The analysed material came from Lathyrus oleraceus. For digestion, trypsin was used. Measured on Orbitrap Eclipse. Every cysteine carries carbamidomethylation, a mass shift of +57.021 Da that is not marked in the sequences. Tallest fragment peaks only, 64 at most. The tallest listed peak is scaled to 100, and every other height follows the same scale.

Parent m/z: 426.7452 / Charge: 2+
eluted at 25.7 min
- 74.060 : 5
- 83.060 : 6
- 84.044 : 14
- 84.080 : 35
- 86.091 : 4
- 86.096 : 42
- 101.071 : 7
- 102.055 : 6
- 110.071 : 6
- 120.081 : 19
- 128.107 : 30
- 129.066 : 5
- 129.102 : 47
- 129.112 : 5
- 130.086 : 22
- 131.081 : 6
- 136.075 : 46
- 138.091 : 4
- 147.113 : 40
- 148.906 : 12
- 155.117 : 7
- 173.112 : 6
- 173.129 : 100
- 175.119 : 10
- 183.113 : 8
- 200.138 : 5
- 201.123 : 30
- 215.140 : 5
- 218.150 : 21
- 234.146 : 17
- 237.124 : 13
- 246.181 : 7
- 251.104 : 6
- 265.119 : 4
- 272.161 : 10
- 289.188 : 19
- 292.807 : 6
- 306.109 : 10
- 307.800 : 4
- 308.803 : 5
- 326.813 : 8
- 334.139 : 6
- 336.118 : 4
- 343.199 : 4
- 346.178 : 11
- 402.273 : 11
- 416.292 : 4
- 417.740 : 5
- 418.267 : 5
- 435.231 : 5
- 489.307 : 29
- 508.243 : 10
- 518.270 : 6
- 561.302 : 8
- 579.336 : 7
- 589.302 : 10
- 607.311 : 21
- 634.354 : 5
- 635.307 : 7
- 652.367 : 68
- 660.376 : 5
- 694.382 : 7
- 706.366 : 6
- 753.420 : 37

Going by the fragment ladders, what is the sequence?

Since the precursor at m/z 426.7452 has charge 2+, its neutral mass is 851.476 Da.

The y ions, taken from the C-terminus, build up from water plus a proton (19.018):
y1 147.113: +128.095 = K
y2 218.150: +71.037 = A
y3 289.188: +71.038 = A
y4 402.273: +113.085 = L/I
y5 489.307: +87.034 = S
y6 652.367: +163.060 = Y
y7 753.420: +101.053 = T
From the final y ion to the full peptide (MH+): 99.06 = V

The matched peptide reads VTYSLAAK and has a calculated mass of 851.475 Da. Caveat: nothing in these steps tells L from I.

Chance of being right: 99%
Assigned peaks: 74.06 [Imm-T], 84.08 [Imm-K-NH3], 86.10 [Imm-L/I], 129.10 [y1-H2O], 130.09 [y1-NH3], 136.08 [Imm-Y], 147.11 [y1], 173.13 [a2], 183.11 [b2-H2O], 200.14 [y2-H2O], 201.12 [b2], 218.15 [y2], 237.12 [internal TY-CO], 251.10 [internal YS], 265.12 [internal TY], 272.16 [y3-NH3], 289.19 [y3], 343.20 [internal SLAA], 346.18 [b3-H2O], 402.27 [y4], 417.74 [precursor-H2O++], 489.31 [y5], 634.35 [y6-H2O], 652.37 [y6], 753.42 [y7]